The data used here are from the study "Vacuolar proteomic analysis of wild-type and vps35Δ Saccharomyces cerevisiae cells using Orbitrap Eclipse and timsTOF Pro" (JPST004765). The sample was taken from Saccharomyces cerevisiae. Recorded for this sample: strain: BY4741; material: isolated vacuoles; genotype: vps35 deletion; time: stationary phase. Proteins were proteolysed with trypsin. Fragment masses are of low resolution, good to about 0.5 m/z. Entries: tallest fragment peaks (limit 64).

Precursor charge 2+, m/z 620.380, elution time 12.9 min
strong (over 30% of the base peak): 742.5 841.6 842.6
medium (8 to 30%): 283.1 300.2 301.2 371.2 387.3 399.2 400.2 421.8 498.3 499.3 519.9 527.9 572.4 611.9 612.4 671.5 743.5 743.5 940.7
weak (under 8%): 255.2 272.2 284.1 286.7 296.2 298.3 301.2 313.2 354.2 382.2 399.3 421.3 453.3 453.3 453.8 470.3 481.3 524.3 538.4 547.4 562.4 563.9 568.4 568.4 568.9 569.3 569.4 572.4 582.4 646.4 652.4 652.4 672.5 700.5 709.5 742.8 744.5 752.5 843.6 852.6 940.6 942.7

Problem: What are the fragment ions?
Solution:
mz,ion
272.2,a3
283.1,b3-NH3
300.2,b3
371.2,a4
382.2,b4-NH3
387.3,y3
399.2,b4
421.3,y7²⁺
470.3,a5
481.3,b5-NH3
498.3,b5
527.9,y9²⁺
569.4,b6
572.4,y4
671.5,y5
672.5,y5 isotope
742.5,y6
841.6,y7
842.6,y7 isotope
940.7,y8

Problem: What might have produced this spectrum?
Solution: NANVVAVK(cam)VLR (confidence 0.90)